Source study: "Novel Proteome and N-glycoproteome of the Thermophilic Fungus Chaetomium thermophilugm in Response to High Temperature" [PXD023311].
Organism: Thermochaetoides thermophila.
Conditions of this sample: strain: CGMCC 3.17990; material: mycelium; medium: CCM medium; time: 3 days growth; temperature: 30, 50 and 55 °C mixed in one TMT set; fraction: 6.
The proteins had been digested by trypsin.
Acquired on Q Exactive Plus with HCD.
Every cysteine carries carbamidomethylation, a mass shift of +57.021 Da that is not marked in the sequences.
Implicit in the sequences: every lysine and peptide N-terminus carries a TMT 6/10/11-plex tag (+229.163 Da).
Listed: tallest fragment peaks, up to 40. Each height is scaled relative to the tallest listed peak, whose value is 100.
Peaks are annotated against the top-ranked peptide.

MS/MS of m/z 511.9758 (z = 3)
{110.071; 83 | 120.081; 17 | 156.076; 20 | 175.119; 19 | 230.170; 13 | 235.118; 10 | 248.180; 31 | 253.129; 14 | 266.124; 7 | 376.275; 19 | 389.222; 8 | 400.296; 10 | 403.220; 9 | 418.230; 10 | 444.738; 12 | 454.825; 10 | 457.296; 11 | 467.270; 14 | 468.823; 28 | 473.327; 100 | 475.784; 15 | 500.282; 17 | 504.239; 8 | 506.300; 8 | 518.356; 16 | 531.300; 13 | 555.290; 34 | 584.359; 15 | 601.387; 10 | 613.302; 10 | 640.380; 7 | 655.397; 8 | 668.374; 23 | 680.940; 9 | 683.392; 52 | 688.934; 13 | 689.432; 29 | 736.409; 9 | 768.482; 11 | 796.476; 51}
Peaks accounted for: 473.327 y2, 110.071 immonium H, 683.392 b5, 796.476 b6, 376.275 y1, 584.359 y3-NH3, 467.270 b7^2+, 230.170 whole tag, 531.300 b8^2+, 768.482 a6, 457.296 b3, 601.387 y3, 655.397 a5, 506.300 parent-NH3^3+, 266.124 int(HQ)
Matches:
1. GLGPELHQPK (prob. 99%)
PTMs: only the fixed ones; Calculated mass: 1532.9081 Da; Precursor mass error: -1.6 ppm; Cleavages seen: 6 of 9; Protein: Iron-sulfur assembly protein 1 (CTHT_0000960, G0RYX9); Measured neutral mass: 1532.906 Da; Order taken from the database: G1-G3, P4-E5